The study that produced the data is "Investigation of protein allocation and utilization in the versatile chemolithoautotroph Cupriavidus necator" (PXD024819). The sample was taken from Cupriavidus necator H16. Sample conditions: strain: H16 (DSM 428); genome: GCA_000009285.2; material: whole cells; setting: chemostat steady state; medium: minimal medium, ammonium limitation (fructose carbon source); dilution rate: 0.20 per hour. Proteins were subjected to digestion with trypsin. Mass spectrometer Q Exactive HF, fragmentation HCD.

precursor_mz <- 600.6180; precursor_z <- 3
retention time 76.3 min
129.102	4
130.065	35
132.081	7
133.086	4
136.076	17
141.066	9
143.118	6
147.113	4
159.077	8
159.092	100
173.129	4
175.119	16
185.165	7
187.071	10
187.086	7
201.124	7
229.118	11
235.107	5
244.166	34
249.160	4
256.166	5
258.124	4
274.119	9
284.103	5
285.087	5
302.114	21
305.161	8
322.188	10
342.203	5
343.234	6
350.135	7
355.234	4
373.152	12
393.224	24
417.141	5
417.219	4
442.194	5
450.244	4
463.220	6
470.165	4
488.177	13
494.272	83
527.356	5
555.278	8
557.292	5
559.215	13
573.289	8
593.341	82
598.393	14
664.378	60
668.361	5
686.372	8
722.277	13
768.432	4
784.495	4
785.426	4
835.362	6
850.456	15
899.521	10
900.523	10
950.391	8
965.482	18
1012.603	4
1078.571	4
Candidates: {"ADWDAYLDWAVTAFR": "confident"}
Modified residues: none
Calculated monoisotopic mass: 1798.8315 Da
Bonds covered: 13 of 14
Protein match: 5-methyltetrahydropteroyltriglutamate--homocysteine methyltransferase (metE, Q0K0V6)
Location: 613-627
Precursor neutral mass: 1798.832 Da
Stretches of unproven order: A1-D2
Ions assigned: 159.092 is W immonium | 494.272 is y4 | 593.341 is y5 | 664.378 is y6 | 393.224 is y3 | 302.114 is int. DW | 965.482 is y8 | 136.076 is Y immonium | 175.119 is y1 | 850.456 is y7 | 559.215 is b5 | 722.277 is b6 | 488.177 is b4 | 373.152 is b3 | 229.118 is int. LD | 187.071 is b2 | 322.188 is y2 | 274.119 is int. DW-CO | 950.391 is b8 | 159.077 is a2 | 305.161 is y2-NH3 | 350.135 is int. DAY | 201.124 is int. VT | 463.220 is int. DAYL | 835.362 is b7 | 417.141 is int. DWD | 235.107 is int. AY | 417.219 is y7-NH3++ | 258.124 is int. WA | 173.129 is int. VT-CO | 1078.571 is y9 | 470.165 is b4-H2O
Likely also present: SGSIDLIVIDSVAALVPK, 3+, precursor 599.68. Ions: 147.113 is y1 | 244.166 is y2 | 343.234 is y3 | 527.356 is y5 | 573.289 is b6 | 598.393 is y6 | 686.372 is b7 | 784.495 is y8 | 899.521 is y9 | 1012.603 is y10